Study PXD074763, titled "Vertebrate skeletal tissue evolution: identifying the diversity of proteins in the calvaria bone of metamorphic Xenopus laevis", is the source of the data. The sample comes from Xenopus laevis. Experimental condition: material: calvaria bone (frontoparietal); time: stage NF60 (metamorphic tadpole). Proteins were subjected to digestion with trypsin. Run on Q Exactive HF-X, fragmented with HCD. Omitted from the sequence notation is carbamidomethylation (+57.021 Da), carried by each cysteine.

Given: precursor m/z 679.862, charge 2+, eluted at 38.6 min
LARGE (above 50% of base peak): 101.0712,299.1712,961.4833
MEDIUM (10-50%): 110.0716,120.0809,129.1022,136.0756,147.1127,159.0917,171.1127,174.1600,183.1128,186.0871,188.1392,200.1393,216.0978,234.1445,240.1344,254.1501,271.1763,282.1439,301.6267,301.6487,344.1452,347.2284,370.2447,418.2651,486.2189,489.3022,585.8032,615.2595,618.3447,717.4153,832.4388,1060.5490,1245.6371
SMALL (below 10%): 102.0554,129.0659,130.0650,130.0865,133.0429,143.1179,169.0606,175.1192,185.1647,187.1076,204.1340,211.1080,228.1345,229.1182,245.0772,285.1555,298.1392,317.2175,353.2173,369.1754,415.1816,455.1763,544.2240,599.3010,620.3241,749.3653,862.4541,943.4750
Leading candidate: LGQVEDVEAALSK (99%)
Mods: none
Formula: C58H99N15O22
Share of listed intensity explained: 71%
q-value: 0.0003
Source protein: Serine protease inhibitor A6 (serpina3m.L, A0A1L8F9L2)
Organism: Xenopus laevis
Measured neutral mass: 1357.709 Da
Residues the ladder does not order: none
Fragment annotation:
mz,ion
147.11,y1+
234.14,y2+
347.23,y3+
418.27,y4+
489.30,y5+
618.34,y6+
717.42,y7+
832.44,y8+
961.48,y9+
1060.55,y10+
1245.64,y12+
171.11,b2+
299.17,b3+
129.10,y1-H2O+
130.09,y1-NH3+
943.48,y9-H2O+
585.80,y11-H2O++
282.14,b3-NH3+
143.12,a2+
271.18,a3+
186.09,internal GQ
200.14,internal QV-CO
211.11,internal VE-H2O
228.13,internal QV
229.12,internal VE
245.08,internal ED
285.16,internal GQV
344.15,internal VED
415.18,internal DVEA
101.07,Q immonium
102.06,E immonium